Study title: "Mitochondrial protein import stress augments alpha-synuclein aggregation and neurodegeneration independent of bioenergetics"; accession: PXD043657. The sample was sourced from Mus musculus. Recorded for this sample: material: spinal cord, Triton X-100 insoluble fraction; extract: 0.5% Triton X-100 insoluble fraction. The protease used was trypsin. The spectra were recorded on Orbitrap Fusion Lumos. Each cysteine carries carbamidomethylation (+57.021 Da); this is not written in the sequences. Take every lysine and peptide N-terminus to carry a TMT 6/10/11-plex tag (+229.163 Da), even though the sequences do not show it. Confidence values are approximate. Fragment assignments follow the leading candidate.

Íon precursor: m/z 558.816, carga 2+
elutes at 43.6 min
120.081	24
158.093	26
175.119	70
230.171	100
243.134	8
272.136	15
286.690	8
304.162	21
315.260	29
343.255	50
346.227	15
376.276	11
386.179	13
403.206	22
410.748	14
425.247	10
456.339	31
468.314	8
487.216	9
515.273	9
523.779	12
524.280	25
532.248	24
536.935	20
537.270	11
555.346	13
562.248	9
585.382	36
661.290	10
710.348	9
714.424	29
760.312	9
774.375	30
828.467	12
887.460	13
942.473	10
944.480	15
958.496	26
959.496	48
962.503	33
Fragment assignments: y1 +R = 175.119 | y3 +NN = 403.206 | y4 +E = 532.248 | y5 +E = 661.290 | y6 +L = 774.375 | b1 +I = 343.255 | b2 +L = 456.339 | b3 +E = 585.382 | b4 +E = 714.424 | b5 +N = 828.467 | y1-NH3 = 158.093 | y2-NH3 = 272.136 | y3-NH3 = 386.179 | a1 = 315.260 | int LE = 243.134 | tag ion = 230.171
Candidate: ILEENNR
Match probability: 0.99
Mods: only the fixed ones
Formula: C44[13C]4H82N13[15N]O16
Calculated mass: 1115.6138 Da
Share of listed intensity explained: 57%
Organism: Mus musculus
Precursor neutral mass: 1115.617 Da
Residues the ladder does not order: none